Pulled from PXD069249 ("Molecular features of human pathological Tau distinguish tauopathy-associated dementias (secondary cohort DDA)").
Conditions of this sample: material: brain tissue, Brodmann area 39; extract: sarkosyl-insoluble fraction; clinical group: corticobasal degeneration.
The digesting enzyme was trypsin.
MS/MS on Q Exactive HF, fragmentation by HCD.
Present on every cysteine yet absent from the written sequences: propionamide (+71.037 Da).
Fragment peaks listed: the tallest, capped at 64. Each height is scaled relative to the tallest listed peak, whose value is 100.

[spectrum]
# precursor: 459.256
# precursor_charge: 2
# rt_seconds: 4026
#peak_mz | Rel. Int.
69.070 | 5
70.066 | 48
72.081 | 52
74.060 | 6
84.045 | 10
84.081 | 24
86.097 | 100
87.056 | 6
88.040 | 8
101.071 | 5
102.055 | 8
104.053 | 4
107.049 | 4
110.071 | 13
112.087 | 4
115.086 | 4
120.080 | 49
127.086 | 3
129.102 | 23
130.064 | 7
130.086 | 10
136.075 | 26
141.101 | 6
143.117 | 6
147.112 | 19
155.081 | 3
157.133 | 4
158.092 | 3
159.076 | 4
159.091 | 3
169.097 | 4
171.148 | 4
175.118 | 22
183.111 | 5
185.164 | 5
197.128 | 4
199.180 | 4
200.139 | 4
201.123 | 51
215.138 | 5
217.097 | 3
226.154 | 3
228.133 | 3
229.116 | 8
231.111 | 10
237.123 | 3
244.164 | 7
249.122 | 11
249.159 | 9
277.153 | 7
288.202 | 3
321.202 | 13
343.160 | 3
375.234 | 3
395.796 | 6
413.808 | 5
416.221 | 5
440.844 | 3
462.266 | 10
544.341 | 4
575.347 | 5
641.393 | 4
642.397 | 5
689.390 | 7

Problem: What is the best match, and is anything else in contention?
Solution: DINLSSLR
Estimated confidence: confident, 99%

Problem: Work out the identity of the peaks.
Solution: 86.097 -> imm(L/I), 201.123 -> a2, 175.118 -> y1, 462.266 -> y4, 229.116 -> b2, 88.040 -> a1, 689.390 -> y6, 87.056 -> imm(N), 575.347 -> y5, 112.087 -> imm(R-NH3), 343.160 -> b3, 375.234 -> y3, 158.092 -> y1-NH3, 288.202 -> y2

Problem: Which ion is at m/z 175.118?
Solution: The ion observed at m/z 175.118 is y1. It represents the last residue (R), charge 1+.

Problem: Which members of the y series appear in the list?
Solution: y1, y2, y3, y4, y5 and y6.

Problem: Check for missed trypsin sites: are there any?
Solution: Missed sites: 0.